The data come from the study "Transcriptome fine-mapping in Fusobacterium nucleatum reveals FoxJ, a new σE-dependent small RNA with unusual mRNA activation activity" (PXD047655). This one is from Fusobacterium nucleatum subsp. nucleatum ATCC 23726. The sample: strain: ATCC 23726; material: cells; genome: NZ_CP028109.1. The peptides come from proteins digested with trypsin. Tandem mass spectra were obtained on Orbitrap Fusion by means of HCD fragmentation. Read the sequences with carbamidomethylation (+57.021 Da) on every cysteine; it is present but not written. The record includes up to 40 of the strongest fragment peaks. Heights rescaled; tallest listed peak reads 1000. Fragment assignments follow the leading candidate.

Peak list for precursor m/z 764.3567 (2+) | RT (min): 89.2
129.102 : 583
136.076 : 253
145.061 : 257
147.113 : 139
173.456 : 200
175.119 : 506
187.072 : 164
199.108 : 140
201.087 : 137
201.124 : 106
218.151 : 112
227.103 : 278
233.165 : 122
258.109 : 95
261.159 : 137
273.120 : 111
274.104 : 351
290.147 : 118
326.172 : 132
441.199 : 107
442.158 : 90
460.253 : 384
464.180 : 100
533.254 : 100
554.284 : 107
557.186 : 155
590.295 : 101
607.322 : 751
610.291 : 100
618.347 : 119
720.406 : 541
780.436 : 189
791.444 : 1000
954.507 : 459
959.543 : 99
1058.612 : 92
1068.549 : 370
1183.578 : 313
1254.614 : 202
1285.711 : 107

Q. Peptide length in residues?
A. It contains 14 residues.

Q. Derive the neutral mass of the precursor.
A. 1526.699 Da, the result of (m/z minus 1.00728) times 2.

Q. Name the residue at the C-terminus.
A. Arginine [R].

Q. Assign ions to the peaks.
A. {"136.076": "immonium Y", "145.061": "b2", "175.119": "y1", "187.072": "int. GE", "201.087": "int. EA", "233.165": "int. IF-CO", "258.109": "int. GEA", "261.159": "int. IF", "273.120": "y2-NH3", "274.104": "b3", "290.147": "y2", "442.158": "b5-H2O", "460.253": "y4", "464.180": "int. ADNY", "557.186": "b6-NH3", "590.295": "y5-NH3", "607.322": "y5", "720.406": "y6", "791.444": "y7", "954.507": "y8", "1068.549": "y9", "1183.578": "y10", "1254.614": "y11"}

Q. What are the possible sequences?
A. SGEADNYAIFGIDR, probability 0.99

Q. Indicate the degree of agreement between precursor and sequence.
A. Expected m/z 764.3573; deviation -0.8 ppm.

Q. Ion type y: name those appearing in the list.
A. y1, y2, y4, y5, y6, y7, y8, y9, y10 and y11.